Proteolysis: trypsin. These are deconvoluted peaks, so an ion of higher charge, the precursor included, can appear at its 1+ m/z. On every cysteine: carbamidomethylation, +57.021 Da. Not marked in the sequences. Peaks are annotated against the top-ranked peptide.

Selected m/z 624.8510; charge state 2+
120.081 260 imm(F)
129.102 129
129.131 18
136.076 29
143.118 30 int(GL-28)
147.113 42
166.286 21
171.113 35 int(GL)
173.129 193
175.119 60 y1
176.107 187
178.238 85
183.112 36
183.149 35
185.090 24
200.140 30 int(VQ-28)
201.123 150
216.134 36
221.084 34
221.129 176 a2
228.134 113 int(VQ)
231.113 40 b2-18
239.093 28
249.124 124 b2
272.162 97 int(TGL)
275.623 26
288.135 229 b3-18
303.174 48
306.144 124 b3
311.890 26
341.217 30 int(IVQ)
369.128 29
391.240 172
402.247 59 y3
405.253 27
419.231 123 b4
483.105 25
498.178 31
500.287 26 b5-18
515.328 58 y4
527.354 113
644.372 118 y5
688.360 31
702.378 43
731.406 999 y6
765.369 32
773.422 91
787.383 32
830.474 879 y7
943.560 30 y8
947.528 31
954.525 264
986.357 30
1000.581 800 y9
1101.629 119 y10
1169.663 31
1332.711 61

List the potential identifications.
FTGLVSEIVQR (near certain)

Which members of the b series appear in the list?
b2, b3 and b4.

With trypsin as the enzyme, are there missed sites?
Missed cleavages: none.

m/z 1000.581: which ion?
Ion: y9. m/z: 1000.581. Corresponds to the last 9 residues (GLVSEIVQR), charge 1+.

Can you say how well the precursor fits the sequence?
Compared with the calculated m/z (624.8510), the error amounts to 0.0 ppm.